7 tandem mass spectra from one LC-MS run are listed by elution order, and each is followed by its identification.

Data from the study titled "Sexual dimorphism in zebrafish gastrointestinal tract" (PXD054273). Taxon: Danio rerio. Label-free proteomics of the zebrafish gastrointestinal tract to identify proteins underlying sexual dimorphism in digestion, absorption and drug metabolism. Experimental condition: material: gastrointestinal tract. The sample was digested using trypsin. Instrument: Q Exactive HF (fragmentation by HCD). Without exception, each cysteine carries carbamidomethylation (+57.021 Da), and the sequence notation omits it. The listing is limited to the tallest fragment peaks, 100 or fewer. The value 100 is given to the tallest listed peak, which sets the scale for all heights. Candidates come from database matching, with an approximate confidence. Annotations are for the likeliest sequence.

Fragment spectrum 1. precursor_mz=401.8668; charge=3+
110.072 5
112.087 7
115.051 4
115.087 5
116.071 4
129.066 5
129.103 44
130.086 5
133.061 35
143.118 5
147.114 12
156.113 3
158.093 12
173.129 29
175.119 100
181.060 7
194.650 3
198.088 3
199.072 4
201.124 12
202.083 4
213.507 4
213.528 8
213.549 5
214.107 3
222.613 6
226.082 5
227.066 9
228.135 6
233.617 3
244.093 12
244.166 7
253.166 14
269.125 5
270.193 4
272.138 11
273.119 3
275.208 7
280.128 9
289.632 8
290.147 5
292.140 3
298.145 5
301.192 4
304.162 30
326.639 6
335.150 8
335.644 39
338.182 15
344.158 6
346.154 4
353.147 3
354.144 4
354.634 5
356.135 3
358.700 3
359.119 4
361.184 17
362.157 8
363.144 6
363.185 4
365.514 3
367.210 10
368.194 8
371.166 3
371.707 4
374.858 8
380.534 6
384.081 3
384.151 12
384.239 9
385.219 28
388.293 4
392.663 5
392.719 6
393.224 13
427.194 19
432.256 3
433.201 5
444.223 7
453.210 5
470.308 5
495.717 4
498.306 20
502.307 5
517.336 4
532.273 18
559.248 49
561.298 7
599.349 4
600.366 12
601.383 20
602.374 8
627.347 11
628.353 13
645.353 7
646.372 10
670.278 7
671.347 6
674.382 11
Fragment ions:
mz,ion
110.072,imm H
129.103,y1-18
130.086,y1-17
147.114,y1
194.650,y3^2+
275.208,y2
380.534,parent-64^3+
388.293,y3
517.336,y4
646.372,y5
Match: MAHAM(ox)EEIKK - probable; M(ox)AHAMEEIKK - outside chance
The site of the modification is ambiguous.
Precursor mass error: -0.2 ppm | Share of listed intensity explained: 10% | Bond coverage: 5 of 9 | Measured neutral mass: 1202.579 Da

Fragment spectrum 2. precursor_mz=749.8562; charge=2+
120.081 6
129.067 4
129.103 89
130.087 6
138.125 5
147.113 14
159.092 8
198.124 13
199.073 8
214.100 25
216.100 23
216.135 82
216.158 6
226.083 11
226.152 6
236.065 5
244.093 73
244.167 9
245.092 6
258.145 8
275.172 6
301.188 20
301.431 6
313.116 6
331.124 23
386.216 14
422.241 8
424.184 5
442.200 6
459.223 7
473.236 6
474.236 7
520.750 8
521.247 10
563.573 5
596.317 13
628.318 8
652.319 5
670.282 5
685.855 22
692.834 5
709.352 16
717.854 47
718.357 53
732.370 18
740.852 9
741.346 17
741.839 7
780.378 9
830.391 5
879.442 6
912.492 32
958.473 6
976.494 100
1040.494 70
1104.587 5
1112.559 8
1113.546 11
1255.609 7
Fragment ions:
mz,ion
120.081,imm F
129.103,y1-18
130.087,y1-17
147.113,y1
216.100,a2
226.083,b2-18
244.093,b2
258.145,y2-17
275.172,y2
313.116,b3-18
331.124,b3
422.241,y3
459.223,b4
520.750,y8^2+
521.247,y8^2+ iso1
596.317,y10-64^2+
628.318,y10^2+
692.834,y11^2+
717.854,parent-64^2+
718.357,parent-64^2+ iso1
740.852,parent-18^2+
741.346,parent-17^2+
879.442,y7-64
976.494,y8-64
1040.494,y8
1104.587,y9-64
1255.609,y10
Match: NESKPVQM(ox)M(ox)FQK - secure
Precursor mass error: +1.5 ppm | Share of listed intensity explained: 62% | Bond coverage: 7 of 11 | Measured neutral mass: 1497.698 Da

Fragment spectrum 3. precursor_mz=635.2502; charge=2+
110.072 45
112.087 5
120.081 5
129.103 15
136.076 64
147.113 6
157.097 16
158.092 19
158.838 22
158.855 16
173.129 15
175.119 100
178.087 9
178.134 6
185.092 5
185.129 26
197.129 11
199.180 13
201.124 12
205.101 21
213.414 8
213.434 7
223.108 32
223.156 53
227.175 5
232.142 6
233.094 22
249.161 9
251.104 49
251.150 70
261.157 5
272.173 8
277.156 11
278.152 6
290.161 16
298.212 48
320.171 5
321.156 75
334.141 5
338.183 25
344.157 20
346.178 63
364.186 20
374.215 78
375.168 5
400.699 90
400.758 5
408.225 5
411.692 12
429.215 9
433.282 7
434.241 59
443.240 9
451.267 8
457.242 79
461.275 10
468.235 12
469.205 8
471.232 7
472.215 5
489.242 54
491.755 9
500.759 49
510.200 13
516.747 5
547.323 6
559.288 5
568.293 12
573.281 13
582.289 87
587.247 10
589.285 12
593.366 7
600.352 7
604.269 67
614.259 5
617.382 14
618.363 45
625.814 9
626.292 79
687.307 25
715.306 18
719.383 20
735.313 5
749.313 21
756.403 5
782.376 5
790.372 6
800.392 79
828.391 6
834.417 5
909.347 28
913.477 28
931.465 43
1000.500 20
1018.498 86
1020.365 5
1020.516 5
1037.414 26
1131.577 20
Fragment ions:
mz,ion
112.087,imm R-17
158.092,y1-17
175.119,y1
205.101,a2
232.142,y2
233.094,b2
346.178,y3
375.168,y6^2+
589.285,y5
749.313,y6
909.347,y7
1020.365,b8-18
1037.414,y8
Match: TMQCCGWNGR - probable
Precursor mass error: +0.8 ppm | Share of listed intensity explained: 14% | Bond coverage: 7 of 9 | Measured neutral mass: 1268.486 Da

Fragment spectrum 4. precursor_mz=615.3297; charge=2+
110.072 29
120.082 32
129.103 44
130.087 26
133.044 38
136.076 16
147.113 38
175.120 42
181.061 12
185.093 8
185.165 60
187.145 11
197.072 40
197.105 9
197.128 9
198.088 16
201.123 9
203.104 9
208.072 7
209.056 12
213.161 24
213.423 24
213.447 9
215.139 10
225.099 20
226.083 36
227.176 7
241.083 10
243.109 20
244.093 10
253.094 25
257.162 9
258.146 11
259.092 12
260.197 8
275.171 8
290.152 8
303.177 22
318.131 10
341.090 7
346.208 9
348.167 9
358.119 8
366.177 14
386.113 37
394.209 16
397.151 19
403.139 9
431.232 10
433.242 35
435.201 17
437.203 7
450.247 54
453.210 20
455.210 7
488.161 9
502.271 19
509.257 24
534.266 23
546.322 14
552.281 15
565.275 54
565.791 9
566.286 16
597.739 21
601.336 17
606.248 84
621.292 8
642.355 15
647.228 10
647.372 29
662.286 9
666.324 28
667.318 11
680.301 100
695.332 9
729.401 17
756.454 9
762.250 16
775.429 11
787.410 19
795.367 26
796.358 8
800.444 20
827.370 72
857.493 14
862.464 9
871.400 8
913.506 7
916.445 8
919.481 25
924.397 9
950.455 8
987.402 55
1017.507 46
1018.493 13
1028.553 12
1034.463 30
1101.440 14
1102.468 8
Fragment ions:
mz,ion
110.072,imm H
120.082,imm F
129.103,y1-18
130.087,y1-17
147.113,y1
185.165,a2
213.161,b2
260.197,y2
348.167,b6^2+
394.209,y6^2+
509.257,y8^2+
565.791,y9^2+
695.332,b6
787.410,y6
916.445,y7
1017.507,y8
Match: VITEHDFQIK - secure
Precursor mass error: -0.3 ppm | Share of listed intensity explained: 20% | Bond coverage: 7 of 9 | Measured neutral mass: 1228.645 Da
Further peaks fit a co-eluting peptide: HDLSVNEEGSQTISAQK [z=3] - b2 253.094, y2 275.171, y3 346.208, b3 366.177, y4 433.242, b4 453.210, y5 546.322, b5 552.281, y6 647.372, b6 666.324, y7 775.429, b7 795.367, y8 862.464, y9 919.481

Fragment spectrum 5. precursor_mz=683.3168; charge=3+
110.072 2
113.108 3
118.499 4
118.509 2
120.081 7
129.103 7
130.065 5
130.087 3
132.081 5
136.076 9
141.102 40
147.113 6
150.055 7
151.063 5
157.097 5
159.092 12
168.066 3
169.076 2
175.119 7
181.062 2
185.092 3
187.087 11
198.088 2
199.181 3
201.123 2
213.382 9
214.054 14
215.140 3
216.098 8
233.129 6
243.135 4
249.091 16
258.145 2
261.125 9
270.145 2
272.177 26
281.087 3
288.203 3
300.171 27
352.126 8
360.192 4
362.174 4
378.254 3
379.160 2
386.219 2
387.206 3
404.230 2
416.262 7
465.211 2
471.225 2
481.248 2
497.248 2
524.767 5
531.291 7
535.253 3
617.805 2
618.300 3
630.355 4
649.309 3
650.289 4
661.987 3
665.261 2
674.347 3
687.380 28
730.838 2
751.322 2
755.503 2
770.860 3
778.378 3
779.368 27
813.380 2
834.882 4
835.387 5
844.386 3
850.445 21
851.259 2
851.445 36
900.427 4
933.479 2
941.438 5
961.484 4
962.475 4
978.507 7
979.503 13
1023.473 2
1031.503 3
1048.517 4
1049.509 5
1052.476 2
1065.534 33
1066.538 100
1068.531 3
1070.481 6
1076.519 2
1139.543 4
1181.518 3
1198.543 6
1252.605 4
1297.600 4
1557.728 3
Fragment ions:
mz,ion
129.103,y1-18
130.087,y1-17
136.076,imm Y
147.113,y1
185.092,b2-64
249.091,b2
258.145,y2-18
362.174,b3
471.225,y7^2+
535.253,y4
649.309,y10^2+
650.289,y5
661.987,parent-64^3+
730.838,y11^2+
751.322,b6
770.860,y12-17^2+
778.378,y6
779.368,y12^2+
834.882,y13-18^2+
835.387,y13-17^2+
900.427,y14^2+
941.438,y7
1052.476,y8-18
1070.481,y8
1181.518,y9-17
1198.543,y9
1297.600,y10
1557.728,y12
Match: TM(ox)LEPYVQEYKDQMEK - secure
Precursor mass error: +0.4 ppm | Share of listed intensity explained: 20% | Bond coverage: 12 of 15 | Measured neutral mass: 2046.929 Da

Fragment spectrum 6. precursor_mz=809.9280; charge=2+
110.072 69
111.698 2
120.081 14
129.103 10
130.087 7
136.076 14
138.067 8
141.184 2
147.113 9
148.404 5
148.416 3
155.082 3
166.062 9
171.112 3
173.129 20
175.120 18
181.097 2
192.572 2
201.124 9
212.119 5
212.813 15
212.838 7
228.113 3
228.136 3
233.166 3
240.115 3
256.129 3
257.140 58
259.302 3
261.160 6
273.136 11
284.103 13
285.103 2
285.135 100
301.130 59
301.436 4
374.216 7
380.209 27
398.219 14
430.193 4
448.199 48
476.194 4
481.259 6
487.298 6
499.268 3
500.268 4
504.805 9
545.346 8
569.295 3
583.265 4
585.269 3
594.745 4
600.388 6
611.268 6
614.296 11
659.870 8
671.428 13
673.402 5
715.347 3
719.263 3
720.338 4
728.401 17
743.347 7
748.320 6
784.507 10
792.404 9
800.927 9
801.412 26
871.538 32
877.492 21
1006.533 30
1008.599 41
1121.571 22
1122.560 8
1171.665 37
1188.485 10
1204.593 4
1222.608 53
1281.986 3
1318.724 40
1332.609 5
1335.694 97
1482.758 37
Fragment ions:
mz,ion
110.072,imm H
120.081,imm F
136.076,imm Y
171.112,internal-LG
173.129,internal-SL-28
175.120,y1
201.124,internal-SL
257.140,internal-HF-28
273.136,a2
285.135,internal-HF
301.130,b2
374.216,y4
430.193,b3-18
448.199,b3
487.298,y5
504.805,y10^2+
583.265,a4
600.388,y6
611.268,b4
659.870,y12^2+
671.428,y7
728.401,y13^2+
748.320,b5
784.507,y8
800.927,parent-18^2+
801.412,parent-17^2+
871.538,y9
1008.599,y10
1171.665,y11
1318.724,y12
Match: YHFYHSLALLGAAR - secure
Precursor mass error: -0.1 ppm | Share of listed intensity explained: 57% | Bond coverage: 11 of 13 | Measured neutral mass: 1617.841 Da

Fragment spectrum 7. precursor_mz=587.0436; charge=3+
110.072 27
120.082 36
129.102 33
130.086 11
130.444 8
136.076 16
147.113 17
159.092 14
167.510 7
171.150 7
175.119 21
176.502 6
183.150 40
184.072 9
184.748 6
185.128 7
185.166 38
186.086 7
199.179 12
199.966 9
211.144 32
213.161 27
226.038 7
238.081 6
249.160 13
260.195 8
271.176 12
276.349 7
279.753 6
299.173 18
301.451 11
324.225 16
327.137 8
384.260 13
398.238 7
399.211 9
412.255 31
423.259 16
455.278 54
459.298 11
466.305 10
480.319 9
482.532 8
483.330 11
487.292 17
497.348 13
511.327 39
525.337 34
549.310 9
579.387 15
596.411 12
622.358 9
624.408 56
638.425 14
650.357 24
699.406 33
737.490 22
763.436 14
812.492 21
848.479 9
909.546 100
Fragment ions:
mz,ion
129.102,y1-18
130.086,y1-17
136.076,imm Y
147.113,y1
183.150,internal-IP-28
185.128,internal-AL
185.166,a2
186.086,internal-GGA
211.144,internal-IP
213.161,b2
260.195,y2
299.173,internal-LGGA
324.225,internal-LIP
398.238,y6-17^2+
423.259,y3
455.278,y7^2+
483.330,a6
487.292,internal-PLIY
511.327,b6
596.411,a7
624.408,b7
650.357,internal-PLIYY
699.406,y5
737.490,b8
763.436,internal-PLIYYI
812.492,y6
909.546,y7
Match: VLLGGALLIPLIYYIK - secure
Precursor mass error: +1.7 ppm | Share of listed intensity explained: 62% | Bond coverage: 10 of 15 | Measured neutral mass: 1758.109 Da